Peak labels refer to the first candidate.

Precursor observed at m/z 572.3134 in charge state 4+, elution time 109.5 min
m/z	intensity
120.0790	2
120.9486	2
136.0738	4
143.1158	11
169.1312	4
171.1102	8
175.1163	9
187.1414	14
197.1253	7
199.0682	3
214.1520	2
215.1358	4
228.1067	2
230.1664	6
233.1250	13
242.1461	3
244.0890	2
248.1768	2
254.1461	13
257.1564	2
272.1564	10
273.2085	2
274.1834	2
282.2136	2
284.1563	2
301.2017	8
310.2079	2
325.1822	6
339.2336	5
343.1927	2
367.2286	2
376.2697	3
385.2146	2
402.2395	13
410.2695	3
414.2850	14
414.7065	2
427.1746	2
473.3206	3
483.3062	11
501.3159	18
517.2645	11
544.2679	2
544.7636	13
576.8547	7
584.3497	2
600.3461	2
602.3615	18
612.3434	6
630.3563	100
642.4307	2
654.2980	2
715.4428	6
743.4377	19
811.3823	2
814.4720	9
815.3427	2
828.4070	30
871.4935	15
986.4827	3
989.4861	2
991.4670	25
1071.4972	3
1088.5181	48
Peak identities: b4 630.3563, b3 501.3159, a4 602.3615, b6 871.4935, b2 414.2850, b3-H2O 483.3062, y1 175.1163, b1 301.2017, whole tag 230.1664, b4-H2O 612.3434, a3 473.3206, immonium F 120.0790, a1 273.2085
Candidate sequences:
  [+229.1629]-AISEQLFHSQIHHLQIR: high
Precursor mass error: -15.3 ppm
Explained intensity: 38%
Backbone bonds with an ion: 6 of 16
Protein's organism: Mus musculus
Order not shown by the fragments: Q5-L6, F7-I16

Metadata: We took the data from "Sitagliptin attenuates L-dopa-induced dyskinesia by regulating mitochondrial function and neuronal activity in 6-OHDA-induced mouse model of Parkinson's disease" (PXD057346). The biological material was derived from Mus musculus. Sample details: run type: fraction series; material: striatum; mixed conditions: vehicle + L-dopa and sitagliptin + L-dopa; fraction: fraction 07. The protein sample was treated with trypsin for digestion. Acquisition details: instrument Orbitrap Exploris 240, fragmentation HCD.